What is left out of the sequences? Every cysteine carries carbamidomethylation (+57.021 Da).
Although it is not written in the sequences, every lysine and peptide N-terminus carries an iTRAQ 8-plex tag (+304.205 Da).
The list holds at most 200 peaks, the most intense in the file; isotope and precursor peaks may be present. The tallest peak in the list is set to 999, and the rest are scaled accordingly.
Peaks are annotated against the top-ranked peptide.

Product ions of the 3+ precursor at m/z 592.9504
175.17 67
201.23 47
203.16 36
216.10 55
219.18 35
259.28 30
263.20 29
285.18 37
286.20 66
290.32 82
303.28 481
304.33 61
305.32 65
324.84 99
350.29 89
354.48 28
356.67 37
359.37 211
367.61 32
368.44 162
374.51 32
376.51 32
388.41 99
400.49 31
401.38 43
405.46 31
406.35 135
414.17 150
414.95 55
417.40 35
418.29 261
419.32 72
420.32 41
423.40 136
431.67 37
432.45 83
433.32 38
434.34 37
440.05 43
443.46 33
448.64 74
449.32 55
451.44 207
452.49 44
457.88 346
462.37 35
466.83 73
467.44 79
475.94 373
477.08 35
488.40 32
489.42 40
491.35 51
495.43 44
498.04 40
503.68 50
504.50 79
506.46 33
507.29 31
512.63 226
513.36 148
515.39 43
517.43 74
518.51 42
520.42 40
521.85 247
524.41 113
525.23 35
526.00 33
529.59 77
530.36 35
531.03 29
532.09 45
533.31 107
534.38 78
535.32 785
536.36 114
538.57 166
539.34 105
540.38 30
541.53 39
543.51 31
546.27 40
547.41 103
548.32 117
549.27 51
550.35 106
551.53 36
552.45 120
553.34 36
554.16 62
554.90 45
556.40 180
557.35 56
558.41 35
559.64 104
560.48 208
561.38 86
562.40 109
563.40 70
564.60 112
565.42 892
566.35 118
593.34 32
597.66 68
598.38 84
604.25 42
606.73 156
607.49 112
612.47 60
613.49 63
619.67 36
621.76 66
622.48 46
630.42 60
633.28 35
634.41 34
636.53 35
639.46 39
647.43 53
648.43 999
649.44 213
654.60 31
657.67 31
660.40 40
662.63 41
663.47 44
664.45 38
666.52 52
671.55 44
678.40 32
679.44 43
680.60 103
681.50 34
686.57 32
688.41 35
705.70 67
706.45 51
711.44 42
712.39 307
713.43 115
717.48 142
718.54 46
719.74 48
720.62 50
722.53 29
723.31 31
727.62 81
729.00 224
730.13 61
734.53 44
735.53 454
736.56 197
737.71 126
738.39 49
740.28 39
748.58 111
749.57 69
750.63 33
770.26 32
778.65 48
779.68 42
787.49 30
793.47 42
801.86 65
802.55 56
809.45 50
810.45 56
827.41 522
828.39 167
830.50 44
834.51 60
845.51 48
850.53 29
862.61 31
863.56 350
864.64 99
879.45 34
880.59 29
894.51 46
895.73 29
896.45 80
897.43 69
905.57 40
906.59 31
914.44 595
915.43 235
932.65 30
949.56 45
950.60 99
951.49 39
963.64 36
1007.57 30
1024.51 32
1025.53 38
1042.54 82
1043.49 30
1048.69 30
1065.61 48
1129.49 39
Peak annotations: 175.17: y1+, 303.28: y2+, 418.29: y3+, 712.39: y5+, 827.41: y6+, 414.17: y6++, 914.44: y7+, 457.88: y7++, 1042.54: y8+, 521.85: y8++, 1129.49: y9+, 406.35: b1+, 535.32: b2+, 648.43: b3+, 735.53: b4+, 863.56: b5+, 950.60: b6+, 475.94: b6++, 1065.61: b7+, 533.31: b7++, 680.60: b9++, 548.32: y4-NH3+, 896.45: y7-H2O+, 556.40: y9-H2O++, 717.48: b4-H2O+, 524.41: b7-H2O++, 729.00: b10-H2O++, 565.42: y4+ or y9++, 419.32: y3+ isotope, 536.36: b2+ isotope, 549.27: y4-NH3+ isotope, 649.44: b3+ isotope, 713.43: y5+ isotope, 718.54: b4-H2O+ isotope, 736.56: b4+ isotope, 828.39: y6+ isotope, 864.64: b5+ isotope, 915.43: y7+ isotope, 951.49: b6+ isotope, 1043.49: y8+ isotope
Match: TELSQSDM[+15.9949]FDQR, 0.99
Elemental formula: C66[13C]7H117N20[15N]O28S; Mass error: -0.5 ppm; Matched intensity: 51%; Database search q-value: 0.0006; Protein: Eukaryotic peptide chain release factor subunit 1 (Etf1, Q5U2Q7); Order not fixed by the main ion series: M8-F9

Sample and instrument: The sample derives from Rattus rattus. Protease for the digest: trypsin. Precursors were fragmented using CID; instrument: LTQ Orbitrap Velos. Low-resolution MS/MS; allow 0.5 m/z on fragment masses.